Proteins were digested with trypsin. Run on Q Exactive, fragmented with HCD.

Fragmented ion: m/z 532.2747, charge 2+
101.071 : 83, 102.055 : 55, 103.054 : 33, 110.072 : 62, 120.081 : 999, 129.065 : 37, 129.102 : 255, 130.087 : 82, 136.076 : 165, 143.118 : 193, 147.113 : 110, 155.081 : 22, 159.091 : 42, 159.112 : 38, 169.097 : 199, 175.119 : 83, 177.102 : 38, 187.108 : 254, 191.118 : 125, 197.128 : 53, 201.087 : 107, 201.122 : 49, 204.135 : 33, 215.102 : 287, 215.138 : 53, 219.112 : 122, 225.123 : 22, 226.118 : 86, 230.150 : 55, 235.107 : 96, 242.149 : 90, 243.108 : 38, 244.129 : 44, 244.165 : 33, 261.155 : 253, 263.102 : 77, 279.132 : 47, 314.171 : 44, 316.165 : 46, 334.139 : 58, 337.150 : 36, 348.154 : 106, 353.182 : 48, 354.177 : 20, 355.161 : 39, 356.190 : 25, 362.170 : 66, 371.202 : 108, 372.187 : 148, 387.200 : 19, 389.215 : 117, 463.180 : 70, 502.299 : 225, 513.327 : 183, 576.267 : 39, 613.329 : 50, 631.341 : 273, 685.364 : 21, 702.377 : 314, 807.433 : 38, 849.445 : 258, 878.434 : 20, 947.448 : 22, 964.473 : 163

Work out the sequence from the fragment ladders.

Precursor (2+) at m/z 532.2747: neutral mass 1062.535 Da.

For the y series, read from the C-terminus and start from water plus a proton (19.018):
y1 147.113: +128.095 = K
y2 261.155: +114.042 = N
y3 389.215: +128.060 = Q
y4 502.299: +113.084 = L/I
y5 631.341: +129.042 = possibly E
y6 702.377: +71.036 = A
y7 849.445: +147.068 = F
y8 964.473: +115.028 = D
Delta mass, final y ion to intact peptide (MH+): 99.07 = V

We read the b series from the N-terminus, starting from a proton (1.007):
b2 215.102: +214.095 = perhaps D + V (order unknown)
b3 362.170: +147.068 = F

Putting the steps together: VDFA{129.042}LQNK. This is not a full sequence. Read L as L or I.

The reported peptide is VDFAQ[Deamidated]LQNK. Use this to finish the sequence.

129.042 Da is Q[Deamidated], whose residues add up to 129.043.
Whole peptide: calculated 1062.535 Da, measured 1062.535.

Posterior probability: 99%
Peak identities: imm(Q) at 101.07; imm(F) at 120.08; y(1)-H2O at 129.10; y(1)-NH3 at 130.09; y(1) at 147.11; a(2) at 187.11; int(FA-CO) at 191.12; int(AQ[Deamidated]) at 201.09; b(2) at 215.10; int(FA) at 219.11; int(DF-CO) at 235.11; int(LQ) at 242.15; int(QN) at 243.11; y(2)-NH3 at 244.13; y(2) at 261.16; int(DF) at 263.10; int(AQ[Deamidated]L) at 314.17; int(DFA) at 334.14; int(FAQ[Deamidated]) at 348.15; int(LQN) at 356.19; b(3) at 362.17; y(3)-H2O at 371.20; y(3)-NH3 at 372.19; y(3) at 389.22; int(DFAQ[Deamidated]) at 463.18; y(4) at 502.30; y(5) at 631.34; y(6) at 702.38; y(7) at 849.45; y(8)-NH3 at 947.45; y(8) at 964.47